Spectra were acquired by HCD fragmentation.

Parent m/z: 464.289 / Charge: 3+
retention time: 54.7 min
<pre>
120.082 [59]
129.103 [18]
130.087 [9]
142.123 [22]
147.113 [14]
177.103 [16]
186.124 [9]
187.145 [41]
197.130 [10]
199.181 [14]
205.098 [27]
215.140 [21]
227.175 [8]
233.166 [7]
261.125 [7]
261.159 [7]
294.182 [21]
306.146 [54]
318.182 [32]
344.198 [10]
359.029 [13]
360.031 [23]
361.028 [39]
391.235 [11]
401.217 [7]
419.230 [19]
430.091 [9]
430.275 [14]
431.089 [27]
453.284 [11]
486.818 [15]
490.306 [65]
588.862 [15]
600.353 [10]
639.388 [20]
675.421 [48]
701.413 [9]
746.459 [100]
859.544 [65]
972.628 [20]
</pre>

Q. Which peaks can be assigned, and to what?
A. y1 147.113, y2 294.182, y3²⁺ 197.130, y4 490.306, y6 675.421, y7 746.459, y8 859.544, y8²⁺ 430.275, y9 972.628, y9²⁺ 486.818, y11²⁺ 588.862, y12²⁺ 639.388, b2 215.140, b4 419.230, y1-H2O 129.103, y1-NH3 130.087, b4-H2O 401.217, a2 187.145, a4 391.235, int GF-CO 177.103, int GK 186.124, int LL-CO 199.181, int GF 205.098, int LL 227.175, int FL-CO 233.166, int FL 261.159, int TGF 306.146, int GFL 318.182, int PVF 344.198, imm F 120.082

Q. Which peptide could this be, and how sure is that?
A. ITGFLLAGKPVFK (very strong)

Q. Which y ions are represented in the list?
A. y1, y2, y3, y4, y6, y7, y8, y9, y11 and y12.

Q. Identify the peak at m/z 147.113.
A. The signal at m/z 147.113 corresponds to y1, namely the last residue (K), charge 1+.